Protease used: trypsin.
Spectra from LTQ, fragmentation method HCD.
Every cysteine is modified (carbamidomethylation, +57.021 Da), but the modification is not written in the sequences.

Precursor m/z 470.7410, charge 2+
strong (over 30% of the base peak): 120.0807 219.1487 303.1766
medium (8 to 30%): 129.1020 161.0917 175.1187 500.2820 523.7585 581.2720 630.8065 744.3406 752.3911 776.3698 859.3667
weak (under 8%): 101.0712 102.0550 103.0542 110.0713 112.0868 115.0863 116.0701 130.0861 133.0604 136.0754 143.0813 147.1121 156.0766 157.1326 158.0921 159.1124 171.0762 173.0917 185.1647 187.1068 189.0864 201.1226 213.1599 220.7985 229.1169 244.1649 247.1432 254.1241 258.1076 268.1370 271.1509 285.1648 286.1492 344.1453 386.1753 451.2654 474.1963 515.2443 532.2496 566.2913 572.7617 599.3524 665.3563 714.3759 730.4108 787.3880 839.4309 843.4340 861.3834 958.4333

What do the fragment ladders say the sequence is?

The uncharged mass of the precursor at m/z 470.7410 (2+) is 939.467 Da.

y ladder from the C-terminus, baseline water + proton = 19.018:
y1 175.1187: +156.1009 = R
y3 451.2654: +276.1467 = a gap that fits L/I + Y (order open)
y4 566.2913: +115.0259 = D
y5 665.3563: +99.0650 = V
y6 752.3911: +87.0348 = S
y7 839.4309: +87.0398 = S
Gap from the last y ion to MH+: 101.04 = T

Reading, N- to C-terminus: TSSVD<276.1467>R (unresolved stretches are given as masses).

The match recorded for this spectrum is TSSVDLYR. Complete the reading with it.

LY accounts for the 276.1467 gap (calc. 276.147).
Its calculated mass is 939.466 Da, and the precursor gives 939.467.

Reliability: near certain
Fragment assignments: 175.1187 (y1), 451.2654 (y3), 566.2913 (y4), 665.3563 (y5), 752.3911 (y6), 839.4309 (y7), 189.0864 (b2), 158.0921 (y1-NH3), 171.0762 (b2-H2O), 258.1076 (b3-H2O), 161.0917 (a2), 112.0868 (immonium R-NH3), 136.0754 (immonium Y)